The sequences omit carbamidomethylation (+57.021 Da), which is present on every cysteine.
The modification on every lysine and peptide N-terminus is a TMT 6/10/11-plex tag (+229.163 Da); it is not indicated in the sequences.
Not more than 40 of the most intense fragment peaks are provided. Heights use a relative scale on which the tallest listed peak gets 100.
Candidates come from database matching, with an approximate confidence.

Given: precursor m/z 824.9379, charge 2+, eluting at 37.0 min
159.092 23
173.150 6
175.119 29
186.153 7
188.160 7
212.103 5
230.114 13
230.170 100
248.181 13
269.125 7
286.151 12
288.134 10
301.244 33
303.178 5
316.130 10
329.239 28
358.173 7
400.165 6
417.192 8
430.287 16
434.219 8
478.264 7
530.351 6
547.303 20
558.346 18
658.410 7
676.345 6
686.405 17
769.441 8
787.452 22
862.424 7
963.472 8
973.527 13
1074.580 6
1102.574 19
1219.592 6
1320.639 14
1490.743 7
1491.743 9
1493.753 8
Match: VTQQTWEIMQR 0.99
Modified residues: only the fixed ones; Molecular formula: C69[13C]4H118N19[15N]O21S; Monoisotopic mass: 1647.8606 Da; Precursor error: +0.4 ppm; Share of listed intensity explained: 86%; Cleavages seen: 10 of 10; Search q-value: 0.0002; Neutral mass: 1647.861 Da
Peak annotations:
159.092  imm W
175.119  y1
212.103  internal-TQ-H2O
230.114  internal-TQ
230.170  tag ion
286.151  y2-NH3
288.134  internal-TW
301.244  a1
303.178  y2
316.130  internal-WE
329.239  b1
358.173  internal-TQQ
417.192  y3-NH3
430.287  b2
434.219  y3
530.351  a3
547.303  y4
558.346  b3
658.410  a4
676.345  y5
686.405  b4
769.441  b5-H2O
787.452  b5
862.424  y6
963.472  y7
973.527  b6
1074.580  a7
1102.574  b7
1219.592  y9
1320.639  y10

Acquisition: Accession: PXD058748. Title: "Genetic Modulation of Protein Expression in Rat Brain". The sample originates from Rattus norvegicus. Experimental condition: material: whole brain. The sample was digested using trypsin. Peptides were fragmented with HCD and the spectra were recorded on Orbitrap Fusion.